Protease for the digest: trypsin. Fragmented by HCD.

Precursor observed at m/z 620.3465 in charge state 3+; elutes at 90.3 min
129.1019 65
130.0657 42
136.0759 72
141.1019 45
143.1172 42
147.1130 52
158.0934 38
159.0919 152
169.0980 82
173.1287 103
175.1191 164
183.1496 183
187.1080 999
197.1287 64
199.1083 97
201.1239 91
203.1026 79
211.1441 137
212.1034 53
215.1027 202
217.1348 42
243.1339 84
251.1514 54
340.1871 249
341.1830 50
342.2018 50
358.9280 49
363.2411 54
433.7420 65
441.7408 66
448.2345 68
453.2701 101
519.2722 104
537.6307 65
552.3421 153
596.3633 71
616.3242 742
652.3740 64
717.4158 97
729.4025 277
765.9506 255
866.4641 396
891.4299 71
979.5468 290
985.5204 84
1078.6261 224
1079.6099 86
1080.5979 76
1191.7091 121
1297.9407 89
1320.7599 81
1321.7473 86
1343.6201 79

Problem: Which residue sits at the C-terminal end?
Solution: Arginine (R)

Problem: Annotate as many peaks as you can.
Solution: 175.1191 is y1 +R | 448.2345 is y3 +LC[Carbamidomethyl] | 519.2722 is y4 +A | 616.3242 is y5 +P | 729.4025 is y6 +L | 866.4641 is y7 +H | 433.7420 is y7(2+) | 979.5468 is y8 +L | 1078.6261 is y9 +V | 1191.7091 is y10 +I | 596.3633 is y10(2+) | 1320.7599 is y11 +E | 717.4158 is y12(2+) +L | 765.9506 is y13(2+) +P | 215.1027 is b2 +DV | 158.0934 is y1-17 | 652.3740 is y11-17(2+) | 187.1080 is a2 | 141.1019 is internal PA-28 | 169.0980 is internal PA | 183.1496 is internal PL-28 | 211.1441 is internal PL | 212.1034 is internal NP | 243.1339 is internal LE | 251.1514 is internal LH | 340.1871 is internal PLE | 342.2018 is internal EIV | 453.2701 is internal PLEI | 552.3421 is internal PLEIV

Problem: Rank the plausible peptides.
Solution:
  DVNPLEIVLHLPALC[Carbamidomethyl]R, 0.99

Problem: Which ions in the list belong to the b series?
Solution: b2.